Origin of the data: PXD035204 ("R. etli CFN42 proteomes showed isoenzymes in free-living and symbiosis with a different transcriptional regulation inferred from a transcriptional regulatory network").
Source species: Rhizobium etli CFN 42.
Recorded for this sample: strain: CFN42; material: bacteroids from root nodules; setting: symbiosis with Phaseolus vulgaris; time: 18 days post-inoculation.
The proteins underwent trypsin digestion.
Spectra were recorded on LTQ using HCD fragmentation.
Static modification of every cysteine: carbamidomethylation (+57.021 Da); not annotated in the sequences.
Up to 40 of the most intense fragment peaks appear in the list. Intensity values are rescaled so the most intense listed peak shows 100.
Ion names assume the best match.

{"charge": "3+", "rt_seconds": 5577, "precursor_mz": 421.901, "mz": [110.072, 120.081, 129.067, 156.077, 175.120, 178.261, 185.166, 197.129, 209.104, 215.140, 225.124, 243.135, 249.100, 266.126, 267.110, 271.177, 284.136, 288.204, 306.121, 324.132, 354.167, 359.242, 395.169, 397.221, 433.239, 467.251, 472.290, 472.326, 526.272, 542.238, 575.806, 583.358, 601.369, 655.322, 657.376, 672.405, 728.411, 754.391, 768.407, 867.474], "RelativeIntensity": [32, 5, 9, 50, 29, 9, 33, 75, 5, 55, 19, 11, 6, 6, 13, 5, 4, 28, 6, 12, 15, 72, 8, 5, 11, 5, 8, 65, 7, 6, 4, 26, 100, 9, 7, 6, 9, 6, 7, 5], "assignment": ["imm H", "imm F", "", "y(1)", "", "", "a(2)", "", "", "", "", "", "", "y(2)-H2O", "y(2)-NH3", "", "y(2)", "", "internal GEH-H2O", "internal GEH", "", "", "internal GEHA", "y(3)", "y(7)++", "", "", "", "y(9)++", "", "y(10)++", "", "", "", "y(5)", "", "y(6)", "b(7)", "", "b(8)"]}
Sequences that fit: {"LVGEHAFLLQH": 0.99}
Modified residues: none
Molecular formula: C59H90N16O15
Share of listed intensity explained: 28%
Protein match: Probable phosphonate ABC transporter, permease protein (RHE_CH00158, Q2KDV3)
Location: 309-319
Observed mass: 1262.681 Da
Order taken from the database: G3-E4